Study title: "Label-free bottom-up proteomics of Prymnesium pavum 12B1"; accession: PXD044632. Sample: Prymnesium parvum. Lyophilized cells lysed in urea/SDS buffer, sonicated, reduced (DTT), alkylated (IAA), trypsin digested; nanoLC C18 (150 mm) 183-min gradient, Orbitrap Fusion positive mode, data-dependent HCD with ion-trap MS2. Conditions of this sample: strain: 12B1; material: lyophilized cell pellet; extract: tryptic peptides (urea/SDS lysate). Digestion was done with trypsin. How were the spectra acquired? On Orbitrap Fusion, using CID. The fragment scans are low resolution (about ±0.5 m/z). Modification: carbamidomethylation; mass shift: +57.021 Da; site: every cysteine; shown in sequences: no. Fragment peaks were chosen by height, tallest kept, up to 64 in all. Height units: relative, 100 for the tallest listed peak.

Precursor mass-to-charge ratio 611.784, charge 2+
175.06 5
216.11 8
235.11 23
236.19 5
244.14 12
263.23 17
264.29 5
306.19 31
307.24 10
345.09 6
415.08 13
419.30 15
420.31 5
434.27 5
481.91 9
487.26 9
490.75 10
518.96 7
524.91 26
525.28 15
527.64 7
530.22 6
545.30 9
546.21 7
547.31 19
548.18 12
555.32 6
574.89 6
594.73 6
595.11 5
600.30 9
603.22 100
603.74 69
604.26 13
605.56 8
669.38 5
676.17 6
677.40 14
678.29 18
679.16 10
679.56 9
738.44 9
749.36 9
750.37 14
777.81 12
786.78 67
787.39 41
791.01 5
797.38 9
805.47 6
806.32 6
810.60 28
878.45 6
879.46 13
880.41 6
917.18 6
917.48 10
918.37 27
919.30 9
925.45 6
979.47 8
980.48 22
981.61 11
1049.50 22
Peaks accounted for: 175.06 y1 +R, 306.19 y2 +M, 419.30 y3 +L, 547.31 y4 +Q, 678.29 y5 +M, 749.36 y6 +A, 878.45 y7 +E, 979.47 y8 +T, 244.14 b2 +GW, 345.09 b3 +T, 545.30 b5 +EA, 676.17 b6 +M, 917.48 b8 +QL, 530.22 y4-NH3, 787.39 b7-NH3, 216.11 a2, 603.22 p-H2O++, 603.74 p-NH3++, 420.31 y3 13C, 679.16 y5 13C
Best match: GWTEAMQLMR (99%)
Modified residues: none
Elemental formula: C52H83N15O15S2
Calculated monoisotopic mass: 1221.5634 Da
Share of listed intensity explained: 42%
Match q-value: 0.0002